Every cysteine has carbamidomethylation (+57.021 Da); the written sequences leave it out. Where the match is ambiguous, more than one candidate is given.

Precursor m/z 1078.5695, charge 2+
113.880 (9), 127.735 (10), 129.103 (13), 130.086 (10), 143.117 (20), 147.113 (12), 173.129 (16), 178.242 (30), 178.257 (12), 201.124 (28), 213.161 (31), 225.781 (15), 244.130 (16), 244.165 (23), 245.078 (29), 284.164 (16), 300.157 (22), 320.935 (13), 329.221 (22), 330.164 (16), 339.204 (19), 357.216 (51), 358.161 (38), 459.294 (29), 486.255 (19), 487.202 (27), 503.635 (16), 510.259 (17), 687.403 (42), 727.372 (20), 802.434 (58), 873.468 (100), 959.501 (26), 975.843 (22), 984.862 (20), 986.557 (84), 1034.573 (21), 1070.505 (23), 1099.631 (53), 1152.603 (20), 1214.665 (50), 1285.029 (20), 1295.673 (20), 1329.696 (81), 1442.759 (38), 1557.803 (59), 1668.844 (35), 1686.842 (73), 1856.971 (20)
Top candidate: ISVGIEDLDDLIADLDQALK (confidence 99%)
Precursor error: -0.7 ppm
Share of listed intensity explained: 68%
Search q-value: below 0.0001
Protein: cystathionine gamma-lyase (cth-1, O45391)
Location: 367-386
Protein's organism: Caenorhabditis elegans
Measured neutral mass: 2155.124 Da
Peak identities:
y1-H2O	129.103
y1-NH3	130.086
y1	147.113
a2	173.129
b2	201.124
internal-SVG	244.130
internal-ED	245.078
internal-GIE	300.157
a4	329.221
b4-H2O	339.204
b4	357.216
internal-IED	358.161
y4	459.294
y6	687.403
y7	802.434
y8	873.468
y9	986.557
y10	1099.631
y11	1214.665
y12	1329.696
y13	1442.759
y14	1557.803
y15-H2O	1668.844
y15	1686.842
y17	1856.971

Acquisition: Source organism: Caenorhabditis elegans. Recorded for this sample: material: whole body; genotype: wild type; treatment: Escherichia coli OP50 (control); time: 12 h post L4 (young adult); medium: peptone-free medium plates. The sample was digested using trypsin. The instrument in this experiment was Orbitrap Fusion Lumos; ions were fragmented by HCD.